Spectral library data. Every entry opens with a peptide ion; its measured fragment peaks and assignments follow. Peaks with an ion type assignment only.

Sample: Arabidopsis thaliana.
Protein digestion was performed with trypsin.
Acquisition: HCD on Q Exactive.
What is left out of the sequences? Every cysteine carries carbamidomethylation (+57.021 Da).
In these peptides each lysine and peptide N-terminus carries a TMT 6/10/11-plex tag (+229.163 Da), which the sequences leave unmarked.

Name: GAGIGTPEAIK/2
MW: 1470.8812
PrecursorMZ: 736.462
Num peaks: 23
230.174 100 cleaved tag
287.198 8 b1
298.146 9 int PEA
330.241 11 a2
358.238 12 b2
376.282 50 y1
415.262 16 b3
489.371 11 y2
500.352 14 a4
528.341 23 b4
560.408 18 y3
585.370 14 b5
586.366 8 b5+i
658.418 14 a6
686.415 29 b6
687.427 10 b6+i
727.448 7 precursor-H2O^2
786.504 45 y5
912.523 14 b8
944.589 15 y7
983.558 18 b9
1096.644 6 b10
1114.699 8 y9
Reliability: 99%

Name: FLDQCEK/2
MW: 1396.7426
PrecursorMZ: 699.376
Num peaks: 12
230.169 100 cleaved tag
349.242 13 a1
376.274 30 y1
377.232 20 b1
378.240 9 b1+i
490.321 6 b2
605.347 27 b3
665.345 5 y3
733.403 5 b4
776.380 6 y4-NH3
793.398 12 y4
908.425 7 y5
Reliability: 99%

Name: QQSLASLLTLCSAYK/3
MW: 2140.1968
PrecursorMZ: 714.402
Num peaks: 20
133.043 13 immonium C(cam)
136.075 35 immonium Y
187.144 15 int LT-CO
197.128 25 int LT-H2O
215.137 14 int LT
230.169 80 cleaved tag
376.274 100 y1
539.336 67 y2
573.318 27 b3
610.374 29 y3
686.400 30 b4
697.409 49 y4
757.440 33 b5
826.456 59 b6-H2O
828.456 16 y13^2
844.467 65 b6
857.434 36 y5
939.535 17 b7-H2O
940.526 14 b7-NH3
957.562 31 b7
Reliability: 99%

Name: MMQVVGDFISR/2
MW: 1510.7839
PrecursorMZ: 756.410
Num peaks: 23
112.089 9 immonium R-NH3
120.083 43 immonium F
158.095 11 y1-NH3
175.122 47 y1
230.174 100 cleaved tag
245.128 18 y2-NH3
333.222 21 a1
361.218 34 b1
492.258 19 b2
522.313 69 y4
592.325 12 a3
620.320 42 b3
691.397 9 a4
694.360 8 y6
719.391 41 b4
747.408 10 precursor-H2O^2
793.433 11 y7
818.463 17 b5
892.507 11 y8
990.509 50 b7
1020.570 14 y9
1137.592 14 b8
1151.613 24 y10
Reliability: 99%

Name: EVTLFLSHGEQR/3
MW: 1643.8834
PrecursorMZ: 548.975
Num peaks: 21
110.073 73 immonium H
120.083 100 immonium F
175.122 22 y1
225.103 7 int SH
230.173 63 cleaved tag
303.182 31 y2
313.659 20 y5^2
357.176 8 y6^2
359.219 17 b1
458.289 23 b2
489.246 39 y4
541.323 8 b3-H2O
559.337 57 b3
626.308 19 y5
644.431 8 a4
654.416 8 b4-H2O
672.424 65 b4
713.339 43 y6
791.502 6 a5
819.496 30 b5
826.435 13 y7
Reliability: 99%

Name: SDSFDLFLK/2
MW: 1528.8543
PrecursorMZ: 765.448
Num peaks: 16
120.083 29 immonium F
230.174 100 cleaved tag
317.208 12 b1
376.282 54 y1
432.237 39 b2
489.365 18 y2
519.268 13 b3
636.440 13 y3
638.345 8 a4
666.338 12 b4
749.528 21 y4
756.948 11 precursor-NH3^2
781.370 71 b5
894.462 16 b6
1041.532 17 b7
1154.596 6 b8
Reliability: 99%